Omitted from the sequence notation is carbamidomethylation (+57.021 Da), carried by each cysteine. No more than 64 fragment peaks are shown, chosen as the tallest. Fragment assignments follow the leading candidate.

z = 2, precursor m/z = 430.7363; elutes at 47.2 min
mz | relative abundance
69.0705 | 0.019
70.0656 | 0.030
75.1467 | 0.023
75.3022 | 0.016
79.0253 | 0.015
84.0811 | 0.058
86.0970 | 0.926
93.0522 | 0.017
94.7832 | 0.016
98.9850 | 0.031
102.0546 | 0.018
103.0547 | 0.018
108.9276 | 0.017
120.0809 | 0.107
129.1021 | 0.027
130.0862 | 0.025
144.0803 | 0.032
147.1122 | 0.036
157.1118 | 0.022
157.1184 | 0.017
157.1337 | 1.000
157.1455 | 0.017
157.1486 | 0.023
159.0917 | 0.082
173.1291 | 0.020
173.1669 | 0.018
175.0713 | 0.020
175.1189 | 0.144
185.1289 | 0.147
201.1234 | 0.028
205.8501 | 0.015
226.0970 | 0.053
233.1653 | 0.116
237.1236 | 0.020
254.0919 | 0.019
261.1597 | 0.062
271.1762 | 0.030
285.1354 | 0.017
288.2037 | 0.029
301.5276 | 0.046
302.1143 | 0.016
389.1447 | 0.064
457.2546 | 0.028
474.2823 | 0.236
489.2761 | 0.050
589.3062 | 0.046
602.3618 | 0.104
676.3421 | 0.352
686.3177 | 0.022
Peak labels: imm L/I 86.10 | a2 157.13 | imm W 159.09 | int(IS-CO) 173.13 | y1 175.12 | b2 185.13 | int(IS) 201.12 | y2-NH3 271.18 | y2 288.20 | int(DW) 302.11 | int(SDW) 389.14 | y3-NH3 457.25 | y3 474.28 | y4 589.31 | y5 676.34
ID: AISDWLR [firm]
PTMs: none
Mass error: +3.3 ppm
Explained intensity: 73%
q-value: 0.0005

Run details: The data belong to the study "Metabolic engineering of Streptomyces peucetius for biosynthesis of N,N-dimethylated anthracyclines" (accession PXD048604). Organism: Streptomyces peucetius subsp. caesius. The digestion used trypsin. MS2 spectra: HCD, acquired on Q Exactive HF.